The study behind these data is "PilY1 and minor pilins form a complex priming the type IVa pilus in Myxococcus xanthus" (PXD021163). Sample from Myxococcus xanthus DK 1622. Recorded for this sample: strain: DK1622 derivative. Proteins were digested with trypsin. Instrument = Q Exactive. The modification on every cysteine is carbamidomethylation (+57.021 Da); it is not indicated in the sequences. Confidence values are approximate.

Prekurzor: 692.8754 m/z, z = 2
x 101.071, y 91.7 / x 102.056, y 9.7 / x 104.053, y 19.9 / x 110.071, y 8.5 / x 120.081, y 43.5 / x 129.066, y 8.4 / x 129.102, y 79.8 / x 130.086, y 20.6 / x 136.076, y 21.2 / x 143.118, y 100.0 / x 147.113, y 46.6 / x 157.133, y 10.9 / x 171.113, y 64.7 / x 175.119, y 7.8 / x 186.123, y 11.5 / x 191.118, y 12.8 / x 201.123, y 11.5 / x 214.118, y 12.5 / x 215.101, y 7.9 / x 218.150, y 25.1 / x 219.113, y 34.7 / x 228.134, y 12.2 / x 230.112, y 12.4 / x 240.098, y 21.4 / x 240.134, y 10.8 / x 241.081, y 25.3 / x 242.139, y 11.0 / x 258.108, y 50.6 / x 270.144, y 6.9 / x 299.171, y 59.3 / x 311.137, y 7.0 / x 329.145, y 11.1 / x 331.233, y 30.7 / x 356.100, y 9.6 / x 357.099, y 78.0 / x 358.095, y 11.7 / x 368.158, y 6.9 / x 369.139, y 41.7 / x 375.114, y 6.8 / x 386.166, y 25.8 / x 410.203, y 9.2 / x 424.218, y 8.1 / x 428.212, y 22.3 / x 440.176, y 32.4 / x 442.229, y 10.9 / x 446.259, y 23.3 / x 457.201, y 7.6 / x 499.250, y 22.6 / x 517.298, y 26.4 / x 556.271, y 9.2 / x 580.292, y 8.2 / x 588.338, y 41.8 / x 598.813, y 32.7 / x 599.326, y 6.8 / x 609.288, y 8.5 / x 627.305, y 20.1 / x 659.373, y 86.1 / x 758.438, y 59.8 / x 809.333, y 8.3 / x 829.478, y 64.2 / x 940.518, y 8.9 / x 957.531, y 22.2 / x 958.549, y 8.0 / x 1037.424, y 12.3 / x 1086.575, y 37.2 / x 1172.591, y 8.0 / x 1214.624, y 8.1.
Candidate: AVQEQAVAAADLAK
Assignment confidence: confident
Mods: none | Monoisotopic mass: 1383.7358 Da | Cleavages seen: 12 of 13 | Species: Myxococcus xanthus | Stretches of unproven order: A1-V2
Fragment annotation:
143.118: a2
101.071: immonium Q
659.373: y7
129.102: y1-H2O
171.113: b2
829.478: y9
758.438: y8
299.171: b3
258.108: int QE
147.113: y1
588.338: y6
1086.575: y11
598.813: y12-H2O++
331.233: y3
517.298: y5
386.166: int QEQ
218.150: y2
446.259: y4
428.212: b4
957.531: y10
240.098: int QE-H2O
130.086: y1-NH3
627.305: b6
214.118: int AAA
230.112: int QE-CO
228.134: int VQ
201.123: y2-NH3
329.145: int EQA
102.056: immonium E
556.271: b5
410.203: b4-H2O
940.518: y10-NH3
609.288: b6-H2O
1214.624: y12
457.201: int QEQA
311.137: int EQA-H2O
368.158: int QEQ-H2O